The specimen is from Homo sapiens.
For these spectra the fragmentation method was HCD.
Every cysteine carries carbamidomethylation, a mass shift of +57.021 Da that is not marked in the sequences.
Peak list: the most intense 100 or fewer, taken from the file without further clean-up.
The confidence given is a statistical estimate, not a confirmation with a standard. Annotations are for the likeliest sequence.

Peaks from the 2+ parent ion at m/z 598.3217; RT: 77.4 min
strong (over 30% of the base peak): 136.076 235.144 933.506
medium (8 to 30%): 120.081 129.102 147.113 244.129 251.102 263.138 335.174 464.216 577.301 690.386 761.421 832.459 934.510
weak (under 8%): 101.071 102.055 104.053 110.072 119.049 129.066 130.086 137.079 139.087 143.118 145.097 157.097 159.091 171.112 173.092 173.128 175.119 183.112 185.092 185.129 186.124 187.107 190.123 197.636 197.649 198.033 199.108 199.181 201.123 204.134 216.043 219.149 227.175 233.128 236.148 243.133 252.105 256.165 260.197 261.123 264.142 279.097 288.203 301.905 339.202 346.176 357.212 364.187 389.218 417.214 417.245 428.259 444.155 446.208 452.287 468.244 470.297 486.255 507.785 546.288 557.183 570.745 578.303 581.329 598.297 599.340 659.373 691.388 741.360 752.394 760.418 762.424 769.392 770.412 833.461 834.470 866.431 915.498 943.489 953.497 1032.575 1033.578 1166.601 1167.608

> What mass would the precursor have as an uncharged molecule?
1194.629 Da = 2 × (m/z − 1.00728).

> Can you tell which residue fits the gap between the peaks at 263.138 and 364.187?
For a gap of 101.049, the match is threonine (T), with residue mass 101.048.

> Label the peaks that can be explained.
ion	m/z
y1 +K	147.11
y2 +G	204.13
y3 +M	335.17
y4 +E	464.22
y5 +L	577.30
y6 +L	690.39
y7 +A	761.42
y8 +A	832.46
y9 +T	933.51
y10 +V	1032.58
b2 +YV	263.14
b3 +T	364.19
y1-H2O	129.10
y1-NH3	130.09
y2-H2O	186.12
y2-NH3	187.11
y4-H2O	446.21
y9-H2O	915.50
y10-H2O^2	507.79
b3-H2O	346.18
b4-H2O	417.21
a2	235.14
int TA-CO	145.10
int TA	173.09
int VT-CO	173.13
int VT-H2O	183.11
int AL	185.13
int LL-CO	199.18
int VT	201.12
int LL	227.18
int LE	243.13
int TAA	244.13
int AAL	256.17
int TAAL	357.21
imm(E)	102.06
imm(M)	104.05
imm(Y)	136.08
imm(Y) isotope	137.08
a2 isotope	236.15
b2 isotope	264.14
y5 isotope	578.30
y6 isotope	691.39
y7 isotope	762.42
y8 isotope	833.46
y9 isotope	934.51
y10 isotope	1033.58

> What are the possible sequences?
YVTAALLEMGK (0.99)